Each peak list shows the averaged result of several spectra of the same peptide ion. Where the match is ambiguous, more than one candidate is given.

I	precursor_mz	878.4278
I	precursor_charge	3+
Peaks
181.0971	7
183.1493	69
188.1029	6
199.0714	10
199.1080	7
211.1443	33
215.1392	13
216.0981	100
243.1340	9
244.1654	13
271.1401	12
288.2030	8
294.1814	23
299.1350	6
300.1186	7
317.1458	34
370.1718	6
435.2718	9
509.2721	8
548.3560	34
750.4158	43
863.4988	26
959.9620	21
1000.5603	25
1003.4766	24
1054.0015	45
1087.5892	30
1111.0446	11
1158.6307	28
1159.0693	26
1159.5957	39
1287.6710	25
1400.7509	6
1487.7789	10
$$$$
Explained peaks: 288.2030 is y_2; 435.2718 is y_3; 548.3560 is y_4; 750.4158 is y_6; 863.4988 is y_7; 1000.5603 is y_8; 1087.5892 is y_9; 1158.6307 is y_10; 1287.6710 is y_11; 1400.7509 is y_12; 1487.7789 is y_13; 959.9620 is y_18++; 1003.4766 is y_19++; 1054.0015 is y_20++; 1159.0693 is y_22++; 216.0981 is b_2; 317.1458 is b_3; 199.0714 is b_2-NH3; 299.1350 is b_3-H2O; 300.1186 is b_3-NH3; 509.2721 is b_5-H2O; 188.1029 is a_2; 181.0971 is int. TP-H2O; 183.1493 is int. PI-CO; 199.1080 is int. TP; 211.1443 is int. PI; 215.1392 is int. IT; 243.1340 is int. LE
Rank 1: TNTPITSGGSDDSLEASHISDLFLR
ID confidence: very high, 99%
Modified residues: none
Intensity explained: 86%
Protein: Intermembrane phospholipid transporter YhdP (yhdP, P46474)
Location: 117-141
Taxon: Escherichia coli
Stretches of unproven order: T1-N2, P4-I5, G8-D12, S20-D21, L24-R25

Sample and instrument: Sample origin: Escherichia coli. Fragmentation = HCD.